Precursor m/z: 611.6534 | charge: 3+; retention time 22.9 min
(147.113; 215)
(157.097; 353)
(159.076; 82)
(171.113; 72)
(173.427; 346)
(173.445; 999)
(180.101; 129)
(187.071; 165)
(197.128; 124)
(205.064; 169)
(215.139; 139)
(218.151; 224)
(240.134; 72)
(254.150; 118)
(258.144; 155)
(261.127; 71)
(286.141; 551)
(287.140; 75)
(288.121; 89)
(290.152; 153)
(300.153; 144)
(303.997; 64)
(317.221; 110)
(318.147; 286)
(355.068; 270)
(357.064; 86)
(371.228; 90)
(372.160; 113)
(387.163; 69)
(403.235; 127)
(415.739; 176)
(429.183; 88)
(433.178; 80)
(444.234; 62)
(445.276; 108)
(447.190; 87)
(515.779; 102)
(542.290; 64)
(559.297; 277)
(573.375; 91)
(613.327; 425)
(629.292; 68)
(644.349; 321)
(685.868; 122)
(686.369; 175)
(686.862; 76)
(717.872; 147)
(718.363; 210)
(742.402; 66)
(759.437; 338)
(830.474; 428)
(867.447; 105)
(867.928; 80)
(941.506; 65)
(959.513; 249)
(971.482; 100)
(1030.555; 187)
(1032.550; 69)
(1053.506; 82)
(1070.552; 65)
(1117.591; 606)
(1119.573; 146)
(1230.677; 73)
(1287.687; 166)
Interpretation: VGEIM[+15.9949]GISAEAGEKQVAK
Posterior probability: 99%
Other possibilities: none found
Formula: C77H133N21O28S
Monoisotopic mass: 1831.9350 Da
Error: +1.9 ppm
Share of listed intensity explained: 59%
Backbone bonds with an ion: 16 of 17
Precursor neutral mass: 1831.938 Da
Identified fragments: 147.113: y1, 218.151: y2, 317.221: y3, 445.276: y4, 573.375: y5, 759.437: y7, 830.474: y8, 415.739: y8 2+, 959.513: y9, 1030.555: y10, 515.779: y10 2+, 1117.591: y11, 559.297: y11 2+, 1230.677: y12, 1287.687: y13, 644.349: y13 2+, 717.872: y14 2+, 867.447: y17 2+, 157.097: b2, 286.141: b3, 742.402: y7-NH3, 941.506: y9-H2O, 685.868: y14-CH4SO 2+, 258.144: a3, 159.076: int. SA, 171.113: int. GI, 187.071: int. GE, 205.064: int. M[+15.9949]G, 261.127: int. IM[+15.9949], 288.121: int. SAE, 300.153: int. GEI, 318.147: int. IM[+15.9949]G, 447.190: int. GEIM[+15.9949], 686.369: y14-CH4SO 2+ isotope

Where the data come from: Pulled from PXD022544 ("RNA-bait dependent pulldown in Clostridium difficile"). Sample from Clostridioides difficile 630. RNA-binding proteins of Clostridium difficile strain 630 were captured from cell lysate with biotinylated bait RNAs on streptavidin beads and identified by mass spectrometry. Sample conditions: strain: 630; material: cell lysate; extract: RNA-bait pull-down eluate (streptavidin beads). Proteins were cut into peptides with trypsin. For these measurements the instrument was Orbitrap Fusion and fragmentation was done by HCD.